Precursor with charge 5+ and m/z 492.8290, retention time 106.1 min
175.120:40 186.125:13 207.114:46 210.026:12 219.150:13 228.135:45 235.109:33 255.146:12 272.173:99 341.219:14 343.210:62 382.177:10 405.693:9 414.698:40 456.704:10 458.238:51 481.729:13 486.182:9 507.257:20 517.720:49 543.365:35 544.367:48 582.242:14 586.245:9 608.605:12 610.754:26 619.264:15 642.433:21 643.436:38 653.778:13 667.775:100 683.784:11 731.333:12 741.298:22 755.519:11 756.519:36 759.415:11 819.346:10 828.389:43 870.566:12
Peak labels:
175.120 y_1
186.125 internal-GK
207.114 a_2
228.135 internal-NI
235.109 b_2
255.146 y_2-NH3
272.173 y_2
343.210 y_3
382.177 b_3
405.693 y_8-H2O++
414.698 y_8++
458.238 y_4
486.182 internal-PGSED
507.257 y_10++
608.605 y_17+++
731.333 y_7
828.389 y_8
Peptide call: YAFVGVPFDEGNIGKPGSEDAPR, carrying a calcium ion in place of two protons (+37.947 Da) at an undetermined site [tentative, 40%]
Neutral mass: 2459.109 Da

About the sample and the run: Digested with trypsin. MS instrument: Q Exactive.